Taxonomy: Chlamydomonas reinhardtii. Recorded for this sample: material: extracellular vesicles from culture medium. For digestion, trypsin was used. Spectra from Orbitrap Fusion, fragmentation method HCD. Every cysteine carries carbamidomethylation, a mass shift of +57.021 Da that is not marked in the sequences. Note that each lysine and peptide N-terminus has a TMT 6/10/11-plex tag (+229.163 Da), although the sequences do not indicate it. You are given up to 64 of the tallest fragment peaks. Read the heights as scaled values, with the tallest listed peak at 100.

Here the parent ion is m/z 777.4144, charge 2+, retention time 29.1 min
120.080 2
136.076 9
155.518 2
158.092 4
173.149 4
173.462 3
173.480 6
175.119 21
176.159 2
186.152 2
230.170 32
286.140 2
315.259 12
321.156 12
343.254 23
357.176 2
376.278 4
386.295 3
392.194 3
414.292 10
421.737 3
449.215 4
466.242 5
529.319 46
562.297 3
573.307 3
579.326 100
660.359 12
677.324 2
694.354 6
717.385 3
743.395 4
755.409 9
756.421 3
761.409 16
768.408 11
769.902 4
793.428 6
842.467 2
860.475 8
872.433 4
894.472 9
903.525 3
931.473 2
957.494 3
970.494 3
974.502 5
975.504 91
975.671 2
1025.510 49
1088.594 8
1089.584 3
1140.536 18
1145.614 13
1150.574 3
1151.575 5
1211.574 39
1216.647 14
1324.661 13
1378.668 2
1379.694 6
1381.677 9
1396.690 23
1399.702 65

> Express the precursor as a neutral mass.
1552.814 Da = 2 × (m/z − 1.00728).

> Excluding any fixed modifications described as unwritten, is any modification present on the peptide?
Negative.

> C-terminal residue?
Arginine (R).

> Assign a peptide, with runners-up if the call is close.
LADMTVDLGAYR (almost certain, 99%)

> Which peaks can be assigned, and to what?
175.119 [y1], 466.242 [y4], 579.326 [y5], 694.354 [y6], 793.428 [y7], 894.472 [y8], 1025.510 [y9], 1140.536 [y10], 1211.574 [y11], 343.254 [b1], 414.292 [b2], 529.319 [b3], 660.359 [b4], 761.409 [b5], 860.475 [b6], 975.504 [b7], 1088.594 [b8], 1145.614 [b9], 1216.647 [b10], 158.092 [y1-NH3], 321.156 [y2-NH3], 392.194 [y3-NH3], 449.215 [y4-NH3], 562.297 [y5-NH3], 677.324 [y6-NH3], 743.395 [b5-H2O], 842.467 [b6-H2O], 957.494 [b7-H2O], 315.259 [a1], 386.295 [a2], 768.408 [prec-H2O 2+], 286.140 [int(DLG)], 357.176 [int(DLGA)], 136.076 [imm. Y], 230.170 [whole tag]

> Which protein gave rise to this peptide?
L-amino acid oxidase catalytic subunit M[alpha] (LAO1, O04923), residues 102 to 113; the same sequence is also encoded elsewhere (other genes: 1).

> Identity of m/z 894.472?
The peak at m/z 894.472 is y8: the last 8 residues (TVDLGAYR), charge 1+.